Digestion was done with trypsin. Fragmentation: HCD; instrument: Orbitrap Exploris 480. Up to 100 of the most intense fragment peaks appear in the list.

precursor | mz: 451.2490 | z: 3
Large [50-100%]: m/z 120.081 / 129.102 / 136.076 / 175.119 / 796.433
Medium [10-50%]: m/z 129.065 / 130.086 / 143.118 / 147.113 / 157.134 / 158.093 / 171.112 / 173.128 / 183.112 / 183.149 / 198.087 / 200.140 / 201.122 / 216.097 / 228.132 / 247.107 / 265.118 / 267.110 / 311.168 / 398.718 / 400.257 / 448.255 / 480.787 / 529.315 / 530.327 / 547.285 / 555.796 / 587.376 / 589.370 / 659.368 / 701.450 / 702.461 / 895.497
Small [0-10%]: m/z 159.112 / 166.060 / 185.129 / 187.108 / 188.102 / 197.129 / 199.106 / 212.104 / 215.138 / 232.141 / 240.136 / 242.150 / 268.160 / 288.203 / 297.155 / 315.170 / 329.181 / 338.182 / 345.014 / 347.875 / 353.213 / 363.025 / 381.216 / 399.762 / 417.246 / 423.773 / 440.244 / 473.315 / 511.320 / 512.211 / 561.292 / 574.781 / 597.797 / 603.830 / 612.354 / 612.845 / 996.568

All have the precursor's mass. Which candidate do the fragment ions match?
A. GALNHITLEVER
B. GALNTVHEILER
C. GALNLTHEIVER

B

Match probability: 99%
Fragment annotation: y(1) at 175.119 | y(6) at 796.433 | y(6)++ at 398.718 | y(5) at 659.368 | y(4) at 530.327 | y(9)++ at 555.796 | y(9)-NH3++ at 547.285 | b(2) at 129.065 | y(7) at 895.497 | internal LNT-H2O at 311.168 | y(1)-NH3 at 158.093 | y(7)++ at 448.255 | b(4)-H2O at 338.182 | y(3) at 417.246 | internal LNT at 329.181 | y(10)-NH3++ at 603.830 | b(3) at 242.150